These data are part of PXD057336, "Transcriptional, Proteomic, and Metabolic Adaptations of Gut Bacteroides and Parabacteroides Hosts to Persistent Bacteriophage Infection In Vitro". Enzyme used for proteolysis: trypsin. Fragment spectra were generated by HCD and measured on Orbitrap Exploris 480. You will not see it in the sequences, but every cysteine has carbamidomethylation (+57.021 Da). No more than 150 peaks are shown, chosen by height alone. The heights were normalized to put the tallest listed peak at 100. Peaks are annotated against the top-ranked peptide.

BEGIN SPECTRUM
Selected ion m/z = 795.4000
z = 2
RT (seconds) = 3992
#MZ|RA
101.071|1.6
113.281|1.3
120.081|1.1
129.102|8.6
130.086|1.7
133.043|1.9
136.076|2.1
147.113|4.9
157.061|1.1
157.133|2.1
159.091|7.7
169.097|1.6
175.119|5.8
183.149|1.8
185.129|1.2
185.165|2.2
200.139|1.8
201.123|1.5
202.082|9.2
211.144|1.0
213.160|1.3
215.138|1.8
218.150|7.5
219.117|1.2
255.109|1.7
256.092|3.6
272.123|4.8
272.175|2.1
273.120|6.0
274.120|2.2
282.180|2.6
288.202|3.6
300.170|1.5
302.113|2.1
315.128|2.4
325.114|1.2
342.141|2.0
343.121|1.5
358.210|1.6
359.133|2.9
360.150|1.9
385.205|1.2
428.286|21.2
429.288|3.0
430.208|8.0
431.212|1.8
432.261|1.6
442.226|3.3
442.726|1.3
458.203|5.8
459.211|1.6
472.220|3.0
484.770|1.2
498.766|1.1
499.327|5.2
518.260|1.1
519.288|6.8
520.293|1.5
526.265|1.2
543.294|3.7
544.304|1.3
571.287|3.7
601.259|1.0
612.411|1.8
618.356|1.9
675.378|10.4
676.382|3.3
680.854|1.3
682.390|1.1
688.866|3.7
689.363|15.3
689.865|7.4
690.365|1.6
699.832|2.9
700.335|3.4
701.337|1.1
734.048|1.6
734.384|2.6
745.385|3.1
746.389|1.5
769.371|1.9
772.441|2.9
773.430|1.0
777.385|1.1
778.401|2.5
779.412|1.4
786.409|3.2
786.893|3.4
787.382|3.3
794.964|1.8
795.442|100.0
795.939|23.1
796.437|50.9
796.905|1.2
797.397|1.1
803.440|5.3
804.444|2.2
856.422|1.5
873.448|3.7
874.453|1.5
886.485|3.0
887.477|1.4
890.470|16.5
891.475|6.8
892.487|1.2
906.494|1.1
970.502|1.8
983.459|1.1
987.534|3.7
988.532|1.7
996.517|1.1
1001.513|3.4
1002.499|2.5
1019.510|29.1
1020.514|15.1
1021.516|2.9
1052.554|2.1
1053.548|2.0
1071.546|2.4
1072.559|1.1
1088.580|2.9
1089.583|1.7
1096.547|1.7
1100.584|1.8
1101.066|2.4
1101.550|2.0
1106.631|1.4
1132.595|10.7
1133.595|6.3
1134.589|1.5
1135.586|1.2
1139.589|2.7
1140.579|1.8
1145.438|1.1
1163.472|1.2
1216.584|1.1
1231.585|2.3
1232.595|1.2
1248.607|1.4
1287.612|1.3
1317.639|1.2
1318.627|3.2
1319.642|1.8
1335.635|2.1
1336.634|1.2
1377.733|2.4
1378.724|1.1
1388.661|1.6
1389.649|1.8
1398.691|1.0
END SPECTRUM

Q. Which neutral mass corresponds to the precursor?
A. 1588.785 Da, from (m/z − 1.00728) × 2.

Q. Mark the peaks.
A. y10 (1019.510) | y9 (890.470) | y10 iso1 (1020.514) | y11 (1132.595) | y7 (675.378) | a2 (129.102) | a4 (430.208) | immonium W (159.091) | y9 iso1 (891.475) | y5 (519.288) | y11 iso1 (1133.595) | int. SQG (273.120) | b4 (458.203) | y1 (175.119) | y8 (803.440) | b3 (272.123) | a5 (543.294) | y9-NH3 (873.448) | b5 (571.287) | precursor-NH3^2 (786.893) | b6 (700.335) | y7 iso1 (676.382) | int. GDWI (472.220) | int. GDW (359.133) | y10 iso2 (1021.516) | y8 iso1 (804.444) | int. SQG iso1 (274.120) | y6 (618.356) | a4 iso1 (431.212) | int. SQG-H2O (255.109) | immonium Q (101.071) | y4 (432.261) | y3-NH3 (358.210) | b4 iso1 (459.211) | y11 iso2 (1134.589) | y5 iso1 (520.293) | y9-NH3 iso1 (874.453) | y11 iso3 (1135.586) | b6 iso1 (701.337)

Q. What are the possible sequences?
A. VGDWIESQGVSGTVR (very strong, 99%)